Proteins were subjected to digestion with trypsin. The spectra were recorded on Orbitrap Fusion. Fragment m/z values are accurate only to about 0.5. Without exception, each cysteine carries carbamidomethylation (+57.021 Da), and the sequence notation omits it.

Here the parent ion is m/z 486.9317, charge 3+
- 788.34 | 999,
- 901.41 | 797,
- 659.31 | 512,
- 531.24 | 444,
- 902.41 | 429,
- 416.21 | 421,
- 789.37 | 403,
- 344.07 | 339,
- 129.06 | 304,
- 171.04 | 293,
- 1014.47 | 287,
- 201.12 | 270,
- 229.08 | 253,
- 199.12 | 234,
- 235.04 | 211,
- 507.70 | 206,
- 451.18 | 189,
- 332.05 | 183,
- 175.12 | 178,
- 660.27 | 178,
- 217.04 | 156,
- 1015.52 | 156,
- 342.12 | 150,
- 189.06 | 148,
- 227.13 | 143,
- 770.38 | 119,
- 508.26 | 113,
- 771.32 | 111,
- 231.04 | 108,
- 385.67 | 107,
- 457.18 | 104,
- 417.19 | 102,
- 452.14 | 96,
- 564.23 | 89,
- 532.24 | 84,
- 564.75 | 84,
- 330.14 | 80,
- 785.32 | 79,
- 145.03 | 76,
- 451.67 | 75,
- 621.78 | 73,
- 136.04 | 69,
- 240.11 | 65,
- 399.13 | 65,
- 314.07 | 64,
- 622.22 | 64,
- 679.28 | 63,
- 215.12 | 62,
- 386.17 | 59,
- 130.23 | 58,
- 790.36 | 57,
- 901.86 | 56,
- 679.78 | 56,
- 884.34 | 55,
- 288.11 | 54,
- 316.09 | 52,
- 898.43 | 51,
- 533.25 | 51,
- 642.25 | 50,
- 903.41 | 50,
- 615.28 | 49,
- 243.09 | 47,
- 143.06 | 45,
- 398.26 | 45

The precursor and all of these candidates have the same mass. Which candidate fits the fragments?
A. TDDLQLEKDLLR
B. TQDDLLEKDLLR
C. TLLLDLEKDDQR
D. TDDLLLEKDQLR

Candidate D, TDDLLLEKDQLR.

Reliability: confident, 99%
Explained peaks: y1 = 175.12; a2 = 189.06; b2-H2O = 199.12; b2 = 217.04; y2 = 288.11; b3-H2O = 314.07; y5++ = 330.14; b3 = 332.05; y6-H2O++ = 385.67; y3-H2O = 398.26; y3-NH3 = 399.13; y3 = 416.21; y7++ = 451.18; y8++ = 507.70; y4 = 531.24; y4 isotope = 532.24; y9++ = 564.23; y10++ = 621.78; y5 = 659.31; y5 isotope = 660.27; y11++ = 679.28; y6-H2O = 770.38; y6 = 788.34; y6 isotope = 789.37; y7 = 901.41; y8 = 1014.47; y8 isotope = 1015.52